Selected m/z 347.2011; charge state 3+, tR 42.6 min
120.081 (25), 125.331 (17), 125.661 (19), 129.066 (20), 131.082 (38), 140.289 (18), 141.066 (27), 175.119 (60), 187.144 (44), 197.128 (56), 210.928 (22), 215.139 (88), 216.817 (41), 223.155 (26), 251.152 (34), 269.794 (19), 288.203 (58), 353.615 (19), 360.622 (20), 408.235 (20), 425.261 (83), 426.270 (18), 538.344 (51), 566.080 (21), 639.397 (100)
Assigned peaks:
| m/z | ion |
|---|---|
| 175.12 | y1 +R |
| 288.20 | y2 +L |
| 425.26 | y3 +H |
| 538.34 | y4 +L |
| 639.40 | y5 +T |
| 408.24 | y3-17 |
| 141.07 | b2-18 |
| 131.08 | a2 |
| 187.14 | internal IT-28 |
| 197.13 | internal IT-18 |
| 215.14 | internal IT |
| 223.16 | internal LH-28 |
| 251.15 | internal LH |
What it could be:
1. GTEITLHLR [0.99]
Modified residues: none
Elemental formula: C45H78N14O14
Monoisotopic mass: 1038.5822 Da
Precursor error: -0.7 ppm
Matched intensity: 73%
Bond coverage: 5 of 8
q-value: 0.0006
Protein match: Chaperone protein HtpG (htpG, B4F1Q3)
Species: Proteus mirabilis
Order not shown by the fragments: G1-I4

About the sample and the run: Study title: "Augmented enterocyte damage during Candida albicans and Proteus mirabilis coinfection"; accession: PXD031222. Species in the dataset: Candida albicans and Proteus mirabilis HI4320. Protease: trypsin. Data were collected on Q Exactive HF.